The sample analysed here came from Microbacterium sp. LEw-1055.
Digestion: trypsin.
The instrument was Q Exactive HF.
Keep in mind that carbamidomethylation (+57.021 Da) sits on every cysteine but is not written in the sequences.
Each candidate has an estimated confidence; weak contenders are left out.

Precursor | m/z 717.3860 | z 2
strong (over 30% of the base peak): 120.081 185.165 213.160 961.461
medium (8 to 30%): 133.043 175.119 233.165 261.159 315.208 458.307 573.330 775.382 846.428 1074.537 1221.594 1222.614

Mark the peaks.
y1 +R at 175.119, y4 +ALV at 458.307, y5 +D at 573.330, y7 +SD at 775.382, y8 +A at 846.428, y9 +D at 961.461, y10 +L at 1074.537, y11 +F at 1221.594, b2 +VL at 213.160, a2 at 185.165, internal LF-CO at 233.165, internal LF at 261.159, Imm-F at 120.081

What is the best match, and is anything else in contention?
VLFLDASDDALVR
P(correct): 99%

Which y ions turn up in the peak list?
y1, y4, y5, y7, y8, y9, y10 and y11.